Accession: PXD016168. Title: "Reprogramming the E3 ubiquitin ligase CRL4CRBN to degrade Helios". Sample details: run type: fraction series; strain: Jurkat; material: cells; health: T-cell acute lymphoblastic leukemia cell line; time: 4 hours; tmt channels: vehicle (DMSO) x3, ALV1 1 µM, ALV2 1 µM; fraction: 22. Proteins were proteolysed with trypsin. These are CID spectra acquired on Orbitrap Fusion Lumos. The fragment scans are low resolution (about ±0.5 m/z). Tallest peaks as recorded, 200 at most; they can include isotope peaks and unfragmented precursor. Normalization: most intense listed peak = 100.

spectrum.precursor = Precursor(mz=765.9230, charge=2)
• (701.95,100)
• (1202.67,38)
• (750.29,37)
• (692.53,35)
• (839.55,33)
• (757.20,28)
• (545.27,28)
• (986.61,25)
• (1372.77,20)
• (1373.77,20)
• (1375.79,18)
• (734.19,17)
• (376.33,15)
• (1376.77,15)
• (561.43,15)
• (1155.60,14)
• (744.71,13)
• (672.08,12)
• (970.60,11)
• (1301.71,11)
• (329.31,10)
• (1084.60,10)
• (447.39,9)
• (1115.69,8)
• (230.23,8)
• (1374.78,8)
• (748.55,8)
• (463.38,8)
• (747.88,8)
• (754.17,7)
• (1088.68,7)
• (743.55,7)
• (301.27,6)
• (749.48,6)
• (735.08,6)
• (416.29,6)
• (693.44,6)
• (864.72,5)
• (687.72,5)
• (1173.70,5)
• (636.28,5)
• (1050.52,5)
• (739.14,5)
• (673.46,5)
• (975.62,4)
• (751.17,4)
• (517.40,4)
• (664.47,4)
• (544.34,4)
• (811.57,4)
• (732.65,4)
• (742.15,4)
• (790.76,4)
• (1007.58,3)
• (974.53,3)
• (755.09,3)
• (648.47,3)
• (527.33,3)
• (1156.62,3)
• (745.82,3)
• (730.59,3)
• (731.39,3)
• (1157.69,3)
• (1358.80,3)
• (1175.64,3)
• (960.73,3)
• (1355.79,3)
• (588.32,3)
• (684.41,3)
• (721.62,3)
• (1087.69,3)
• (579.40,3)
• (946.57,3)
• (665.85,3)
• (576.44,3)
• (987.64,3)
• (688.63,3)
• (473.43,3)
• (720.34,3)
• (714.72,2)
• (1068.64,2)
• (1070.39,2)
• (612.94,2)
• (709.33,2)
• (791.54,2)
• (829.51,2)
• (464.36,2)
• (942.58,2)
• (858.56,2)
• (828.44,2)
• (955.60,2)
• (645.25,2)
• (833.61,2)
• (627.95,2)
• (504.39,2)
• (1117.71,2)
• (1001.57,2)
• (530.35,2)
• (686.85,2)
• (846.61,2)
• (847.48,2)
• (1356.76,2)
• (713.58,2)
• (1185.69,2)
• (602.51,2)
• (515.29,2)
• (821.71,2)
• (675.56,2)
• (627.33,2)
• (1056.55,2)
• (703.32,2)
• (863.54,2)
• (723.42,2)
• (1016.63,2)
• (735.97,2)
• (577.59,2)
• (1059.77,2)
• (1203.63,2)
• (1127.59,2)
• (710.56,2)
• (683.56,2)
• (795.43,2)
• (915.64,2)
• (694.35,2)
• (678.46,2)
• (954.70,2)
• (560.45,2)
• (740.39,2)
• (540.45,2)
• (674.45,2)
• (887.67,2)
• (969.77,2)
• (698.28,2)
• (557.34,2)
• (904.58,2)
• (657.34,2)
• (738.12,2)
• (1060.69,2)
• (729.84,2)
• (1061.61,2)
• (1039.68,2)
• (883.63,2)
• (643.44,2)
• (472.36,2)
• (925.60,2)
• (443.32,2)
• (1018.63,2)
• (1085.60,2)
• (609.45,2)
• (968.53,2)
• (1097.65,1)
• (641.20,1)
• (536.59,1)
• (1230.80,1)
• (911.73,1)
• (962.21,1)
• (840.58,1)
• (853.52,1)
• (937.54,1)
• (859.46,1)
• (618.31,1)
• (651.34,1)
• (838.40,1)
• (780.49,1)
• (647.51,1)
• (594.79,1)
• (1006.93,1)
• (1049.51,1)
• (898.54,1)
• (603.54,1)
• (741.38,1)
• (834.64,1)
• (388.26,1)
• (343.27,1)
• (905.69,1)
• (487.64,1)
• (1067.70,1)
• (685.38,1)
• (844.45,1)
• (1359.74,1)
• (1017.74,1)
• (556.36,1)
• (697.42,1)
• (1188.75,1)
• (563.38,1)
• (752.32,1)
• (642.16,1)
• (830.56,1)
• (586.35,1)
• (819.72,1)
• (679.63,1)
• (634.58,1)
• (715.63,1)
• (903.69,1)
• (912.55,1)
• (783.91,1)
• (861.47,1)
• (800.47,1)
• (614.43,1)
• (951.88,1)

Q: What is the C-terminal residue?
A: Lysine, symbol K.

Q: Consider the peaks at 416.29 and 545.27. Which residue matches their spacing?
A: The gap amounts to 128.98; the matching residue is glutamate (E) at residue mass 129.04.

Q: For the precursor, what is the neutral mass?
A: 1529.831 Da = 2 × (m/z − 1.00728).

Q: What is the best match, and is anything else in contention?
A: {"(+229.16)-VSEFFMNAK(+229.16)": "99%"}

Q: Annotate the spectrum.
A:
| m/z | ion |
|---|---|
| 301.27 | a1 |
| 329.31 | b1 |
| 376.33 | y1 |
| 416.29 | b2 |
| 447.39 | y2 |
| 517.40 | a3 |
| 527.33 | b3-H2O |
| 545.27 | b3 |
| 561.43 | y3 |
| 664.47 | a4 |
| 692.53 | y4 |
| 693.44 | y4 M+1 |
| 757.20 | parent-H2O++ |
| 811.57 | a5 |
| 839.55 | y5 |
| 840.58 | y5 M+1 |
| 942.58 | a6 |
| 970.60 | b6 |
| 986.61 | y6 |
| 987.64 | y6 M+1 |
| 1084.60 | b7 |
| 1085.60 | b7 M+1 |
| 1115.69 | y7 |
| 1155.60 | b8 |
| 1156.62 | b8 M+1 |
| 1202.67 | y8 |
| 1203.63 | y8 M+1 |

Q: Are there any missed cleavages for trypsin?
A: No, none.